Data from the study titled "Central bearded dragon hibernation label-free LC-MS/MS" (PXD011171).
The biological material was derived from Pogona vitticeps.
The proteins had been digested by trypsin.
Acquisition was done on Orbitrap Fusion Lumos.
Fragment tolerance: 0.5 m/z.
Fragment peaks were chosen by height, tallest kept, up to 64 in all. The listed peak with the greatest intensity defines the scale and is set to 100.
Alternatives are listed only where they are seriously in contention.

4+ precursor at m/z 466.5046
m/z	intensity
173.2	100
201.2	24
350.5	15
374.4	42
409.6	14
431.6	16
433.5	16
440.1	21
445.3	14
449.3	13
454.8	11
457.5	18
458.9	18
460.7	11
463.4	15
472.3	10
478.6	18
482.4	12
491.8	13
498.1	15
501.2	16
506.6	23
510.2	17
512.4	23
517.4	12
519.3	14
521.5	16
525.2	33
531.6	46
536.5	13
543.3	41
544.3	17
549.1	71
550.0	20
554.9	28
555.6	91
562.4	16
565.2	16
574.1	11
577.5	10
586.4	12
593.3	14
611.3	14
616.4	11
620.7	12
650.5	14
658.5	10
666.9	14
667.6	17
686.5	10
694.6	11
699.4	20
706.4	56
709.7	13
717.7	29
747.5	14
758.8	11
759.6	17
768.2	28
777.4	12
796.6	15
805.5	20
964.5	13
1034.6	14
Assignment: SLAGTTGKIATYHESAKK
Certainty: 0.99
Modified residues: none; Chemical formula: C81H135N23O27; Calculated monoisotopic mass: 1861.9898 Da; Error: -0.3 ppm; Intensity explained: 25%; Species: Pogona vitticeps; Residues the ladder does not order: S1-L2, G7-I9, T11-Y12, S15-K18
Peak labels: 173.2 = a2 | 201.2 = b2 | 433.5 = y4 | 482.4 = y8++ | 531.6 = y15+++ or b6 | 562.4 = y5 | 666.9 = y12++ | 699.4 = y6 | 717.7 = y13++ | 768.2 = y14++ | 796.6 = y15++ | 1034.6 = y9